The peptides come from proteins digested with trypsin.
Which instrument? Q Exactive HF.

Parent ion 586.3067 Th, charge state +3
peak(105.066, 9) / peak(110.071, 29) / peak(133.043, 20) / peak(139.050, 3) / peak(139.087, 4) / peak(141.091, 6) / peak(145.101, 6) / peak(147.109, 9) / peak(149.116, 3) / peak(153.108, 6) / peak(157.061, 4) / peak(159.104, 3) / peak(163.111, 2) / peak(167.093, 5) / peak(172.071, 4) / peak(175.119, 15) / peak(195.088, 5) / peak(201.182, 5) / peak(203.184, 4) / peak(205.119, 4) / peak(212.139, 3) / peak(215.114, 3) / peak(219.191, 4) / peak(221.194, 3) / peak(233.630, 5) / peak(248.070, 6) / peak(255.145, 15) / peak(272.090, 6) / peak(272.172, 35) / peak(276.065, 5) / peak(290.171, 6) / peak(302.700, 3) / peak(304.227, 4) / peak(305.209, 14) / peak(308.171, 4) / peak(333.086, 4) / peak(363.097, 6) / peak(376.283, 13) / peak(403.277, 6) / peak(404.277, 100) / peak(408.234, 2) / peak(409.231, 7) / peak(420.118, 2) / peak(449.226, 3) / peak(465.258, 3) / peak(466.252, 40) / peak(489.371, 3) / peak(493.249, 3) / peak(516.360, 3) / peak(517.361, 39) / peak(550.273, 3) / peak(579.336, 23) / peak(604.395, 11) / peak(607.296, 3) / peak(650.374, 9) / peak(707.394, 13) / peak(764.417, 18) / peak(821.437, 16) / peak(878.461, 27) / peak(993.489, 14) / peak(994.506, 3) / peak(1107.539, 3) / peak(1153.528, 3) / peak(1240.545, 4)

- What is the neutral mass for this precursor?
  With 1.00728 as the proton mass, (m/z − 1.00728) × 3 = 1755.898 Da.

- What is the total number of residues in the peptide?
  The peptide has 15 residues.

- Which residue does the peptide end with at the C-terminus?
  That is arginine (R).

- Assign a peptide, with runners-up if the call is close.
  [+304.2054]-VISC[+57.0215]DGGGGALGHPR - 99%

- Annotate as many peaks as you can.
  y1 (175.12), y2 (272.17), y3 (409.23), y3^2 (205.12), y4 (466.25), y4^2 (233.63), y5 (579.34), y5^2 (290.17), y6 (650.37), y7 (707.39), y9 (821.44), y10 (878.46), y12 (1153.53), y13 (1240.55), b1 (404.28), b2 (517.36), b3 (604.40), b7 (993.49), b9 (1107.54), y2-17 (255.15), y4-17 (449.23), a1 (376.28), a2 (489.37), internal GH-28 (167.09), internal GGG (172.07), internal GH (195.09), internal SC[+57.0215] (248.07), internal C[+57.0215]D (276.07), internal LGH (308.17), internal C[+57.0215]DG (333.09), internal SC[+57.0215]D (363.10), internal SC[+57.0215]DG (420.12), imm. H (110.07), imm. C(cam) (133.04)